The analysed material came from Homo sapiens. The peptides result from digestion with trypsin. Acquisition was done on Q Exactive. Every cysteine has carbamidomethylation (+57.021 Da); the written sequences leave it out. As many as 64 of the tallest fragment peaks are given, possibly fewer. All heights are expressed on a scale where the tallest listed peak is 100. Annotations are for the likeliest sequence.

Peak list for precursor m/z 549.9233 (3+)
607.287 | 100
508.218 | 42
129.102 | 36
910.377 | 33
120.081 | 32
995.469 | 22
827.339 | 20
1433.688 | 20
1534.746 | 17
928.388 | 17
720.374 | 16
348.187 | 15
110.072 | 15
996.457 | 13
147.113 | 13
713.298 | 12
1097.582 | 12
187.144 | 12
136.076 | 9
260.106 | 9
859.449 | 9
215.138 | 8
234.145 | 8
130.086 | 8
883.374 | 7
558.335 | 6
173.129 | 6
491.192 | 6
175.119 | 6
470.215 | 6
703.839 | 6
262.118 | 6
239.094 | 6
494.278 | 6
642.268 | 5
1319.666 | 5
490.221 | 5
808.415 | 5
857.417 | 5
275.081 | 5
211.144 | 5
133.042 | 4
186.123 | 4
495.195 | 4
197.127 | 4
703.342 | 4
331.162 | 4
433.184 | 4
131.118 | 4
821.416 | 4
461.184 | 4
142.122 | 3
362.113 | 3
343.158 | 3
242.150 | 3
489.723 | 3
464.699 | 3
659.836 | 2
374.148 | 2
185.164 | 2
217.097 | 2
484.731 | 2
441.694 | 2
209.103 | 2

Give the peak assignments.
110.072 = imm. H, 120.081 = imm. F, 129.102 = y1-H2O, 130.086 = y1-NH3, 133.042 = imm. C(cam), 147.113 = y1, 187.144 = int(TI-CO), 197.127 = int(TI-H2O), 209.103 = int(AH), 215.138 = int(TI), 234.145 = y2, 260.106 = int(VC), 262.118 = b2, 275.081 = int(CN), 331.162 = y3-NH3, 348.187 = y3, 362.113 = int(CNS), 374.148 = int(VCN), 461.184 = int(VCNS), 464.699 = b9^2, 470.215 = b4, 491.192 = y4-NH3, 508.218 = y4, 607.287 = y5, 642.268 = b6, 703.342 = y6-NH3, 713.298 = b7, 720.374 = y6, 821.416 = y7, 827.339 = b8, 910.377 = b9-H2O, 928.388 = b9

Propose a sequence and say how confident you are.
1) FNAHGDANTIVCNSK: firm, 99%

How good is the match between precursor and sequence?
The calculated m/z comes out at 549.9230, for an error of +0.6 ppm.

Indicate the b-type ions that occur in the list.
b2, b4, b6, b7, b8 and b9.

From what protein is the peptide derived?
Galectin-1 (LGALS1, P09382), residues 50 to 64.